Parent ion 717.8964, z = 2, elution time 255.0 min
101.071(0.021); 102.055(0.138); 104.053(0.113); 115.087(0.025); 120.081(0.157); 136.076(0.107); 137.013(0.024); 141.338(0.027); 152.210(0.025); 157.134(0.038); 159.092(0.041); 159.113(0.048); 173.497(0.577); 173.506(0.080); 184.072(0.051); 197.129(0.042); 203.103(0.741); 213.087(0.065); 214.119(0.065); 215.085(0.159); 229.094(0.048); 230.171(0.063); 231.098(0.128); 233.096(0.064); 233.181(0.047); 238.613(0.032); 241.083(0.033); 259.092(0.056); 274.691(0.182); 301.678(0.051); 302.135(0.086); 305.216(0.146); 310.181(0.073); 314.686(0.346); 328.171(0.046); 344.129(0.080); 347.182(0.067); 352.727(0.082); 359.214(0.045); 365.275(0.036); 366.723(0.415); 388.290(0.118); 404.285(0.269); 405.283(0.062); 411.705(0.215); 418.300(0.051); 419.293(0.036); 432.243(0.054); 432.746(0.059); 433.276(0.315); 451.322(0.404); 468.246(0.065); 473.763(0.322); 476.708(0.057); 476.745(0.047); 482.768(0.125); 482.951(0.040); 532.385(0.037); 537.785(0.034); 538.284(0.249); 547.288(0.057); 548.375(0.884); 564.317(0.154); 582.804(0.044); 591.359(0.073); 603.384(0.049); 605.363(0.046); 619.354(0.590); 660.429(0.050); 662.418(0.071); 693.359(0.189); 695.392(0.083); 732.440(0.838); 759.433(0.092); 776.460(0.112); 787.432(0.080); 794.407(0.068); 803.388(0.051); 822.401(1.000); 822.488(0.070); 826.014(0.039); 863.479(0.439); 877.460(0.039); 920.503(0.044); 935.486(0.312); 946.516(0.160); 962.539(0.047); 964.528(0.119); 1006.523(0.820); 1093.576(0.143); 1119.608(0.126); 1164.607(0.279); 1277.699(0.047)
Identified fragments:
b4	822.401
b6	1006.523
y2	203.103
b5	935.486
b1	404.285
b3	693.359
b2	564.317
cleaved tag	305.216
Imm-E	102.055
b7	1119.608
a4	794.407
Best hit: [+304.2071]-VC[+57.0215]EEIAIIPS [high]
Modified residues: a TMTpro tag on the N-terminus and carbamidomethylation on C2
Chemical formula: C57[13C]7H108N12[15N]2O20S
Source protein: Small ribosomal subunit protein eS17 (Rps17, P63276)
Residues: 34-43
Measured neutral mass: 1433.778 Da
Cleavage: one end was not made by the enzyme
Order not fixed by the main ion series: P9-S10

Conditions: The sample under study is from Mus musculus. enzyme=trypsin. Mass spectrometer: Orbitrap Fusion. Fragmentation method: HCD.